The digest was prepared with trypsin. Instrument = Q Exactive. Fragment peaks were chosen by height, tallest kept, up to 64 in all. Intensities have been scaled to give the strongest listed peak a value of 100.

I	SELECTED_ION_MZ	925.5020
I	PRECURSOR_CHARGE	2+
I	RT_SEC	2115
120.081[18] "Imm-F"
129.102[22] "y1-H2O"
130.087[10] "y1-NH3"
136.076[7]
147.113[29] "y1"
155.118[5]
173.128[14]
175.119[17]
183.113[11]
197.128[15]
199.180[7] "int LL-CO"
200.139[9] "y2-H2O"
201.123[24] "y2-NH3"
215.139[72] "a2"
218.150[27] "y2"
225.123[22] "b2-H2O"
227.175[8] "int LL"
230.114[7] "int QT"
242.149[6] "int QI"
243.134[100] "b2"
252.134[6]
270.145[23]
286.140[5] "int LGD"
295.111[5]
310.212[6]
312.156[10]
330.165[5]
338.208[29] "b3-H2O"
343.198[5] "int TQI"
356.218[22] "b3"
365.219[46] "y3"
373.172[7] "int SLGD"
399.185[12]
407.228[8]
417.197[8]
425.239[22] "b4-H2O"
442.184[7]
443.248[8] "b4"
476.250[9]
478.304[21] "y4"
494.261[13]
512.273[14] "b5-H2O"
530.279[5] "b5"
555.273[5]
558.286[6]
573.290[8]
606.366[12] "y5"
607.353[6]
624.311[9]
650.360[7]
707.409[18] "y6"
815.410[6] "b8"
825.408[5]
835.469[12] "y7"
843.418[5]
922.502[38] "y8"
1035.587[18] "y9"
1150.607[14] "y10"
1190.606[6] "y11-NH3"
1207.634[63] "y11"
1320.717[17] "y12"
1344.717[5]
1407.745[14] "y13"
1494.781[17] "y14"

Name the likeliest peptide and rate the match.
ELLSSLGDLSQTQIFAK
Confidence in the match: 99%

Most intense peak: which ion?
It is b2 at m/z 243.134: the first 2 residues (EL), charge 1+.

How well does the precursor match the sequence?
That is an error of +3.3 ppm, since the calculated m/z is 925.4989.